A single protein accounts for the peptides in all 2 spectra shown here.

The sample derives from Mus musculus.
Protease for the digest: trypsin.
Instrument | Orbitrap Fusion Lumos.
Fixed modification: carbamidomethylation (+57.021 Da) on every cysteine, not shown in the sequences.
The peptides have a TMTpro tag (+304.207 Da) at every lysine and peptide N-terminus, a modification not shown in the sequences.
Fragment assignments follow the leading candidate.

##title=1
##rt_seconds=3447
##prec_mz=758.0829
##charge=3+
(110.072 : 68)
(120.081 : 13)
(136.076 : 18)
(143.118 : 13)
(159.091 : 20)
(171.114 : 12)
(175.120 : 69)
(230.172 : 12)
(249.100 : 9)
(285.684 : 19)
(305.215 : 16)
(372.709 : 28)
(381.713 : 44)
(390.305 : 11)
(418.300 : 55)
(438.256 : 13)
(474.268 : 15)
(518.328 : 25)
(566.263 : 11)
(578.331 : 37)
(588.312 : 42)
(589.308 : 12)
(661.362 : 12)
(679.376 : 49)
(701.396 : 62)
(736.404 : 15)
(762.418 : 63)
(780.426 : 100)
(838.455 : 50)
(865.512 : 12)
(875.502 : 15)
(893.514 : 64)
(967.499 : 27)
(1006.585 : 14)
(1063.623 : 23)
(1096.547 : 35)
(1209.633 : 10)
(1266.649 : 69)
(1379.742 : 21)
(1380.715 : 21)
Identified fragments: 780.426 -> b4 | 175.120 -> y1 | 1266.649 -> y11 | 110.072 -> imm H | 893.514 -> b5 | 762.418 -> b4-18 | 701.396 -> y6 | 418.300 -> b1 | 838.455 -> y7 | 679.376 -> b3 | 588.312 -> y5 | 578.331 -> b2 | 1096.547 -> y9 | 967.499 -> y8 | 1063.623 -> b7 | 1379.742 -> y12 | 305.215 -> whole tag | 875.502 -> b5-18 | 474.268 -> y4 | 1006.585 -> b6 | 143.118 -> internal IG-28 | 865.512 -> a5 | 661.362 -> b3-18 | 171.114 -> internal IG | 390.305 -> a1 | 1209.633 -> y10
Potential peptides: {"ICTTLIGLEEHLNALDR": 0.99}

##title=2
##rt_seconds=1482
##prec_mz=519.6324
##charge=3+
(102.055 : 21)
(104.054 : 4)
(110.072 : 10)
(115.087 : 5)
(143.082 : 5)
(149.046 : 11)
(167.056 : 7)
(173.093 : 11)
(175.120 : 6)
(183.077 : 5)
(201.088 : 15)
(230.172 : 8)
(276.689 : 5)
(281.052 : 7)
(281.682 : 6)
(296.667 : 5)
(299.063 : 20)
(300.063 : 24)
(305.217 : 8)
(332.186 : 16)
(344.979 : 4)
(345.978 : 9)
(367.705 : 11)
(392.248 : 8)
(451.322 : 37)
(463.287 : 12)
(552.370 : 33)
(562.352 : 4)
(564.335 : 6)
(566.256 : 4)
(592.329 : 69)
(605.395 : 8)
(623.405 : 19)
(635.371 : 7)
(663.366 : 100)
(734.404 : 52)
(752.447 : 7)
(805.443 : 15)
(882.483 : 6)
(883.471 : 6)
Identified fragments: 663.366 -> b4 | 592.329 -> b3 | 734.404 -> b5 | 451.322 -> y1 | 552.370 -> y2 | 102.055 -> imm E | 623.405 -> y3 | 805.443 -> b6 | 201.088 -> internal AE | 463.287 -> b2 | 173.093 -> internal AT | 305.217 -> whole tag | 392.248 -> b1 | 605.395 -> y3-18 | 635.371 -> a4 | 752.447 -> y4 | 564.335 -> a3 | 143.082 -> internal AA | 115.087 -> internal AA-28 | 276.689 -> y2^2 | 183.077 -> internal AE-18
Potential peptides: {"SAEAAAEATK": 0.99}

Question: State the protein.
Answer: Triokinase/FMN cyclase (Tkfc, Q8VC30).

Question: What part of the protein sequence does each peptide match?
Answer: ICTTLIGLEEHLNALDR (381-397), SAEAAAEATK (526-535).

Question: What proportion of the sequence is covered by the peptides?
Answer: Of the 578 residues in the protein, the peptides cover 27, or 5%.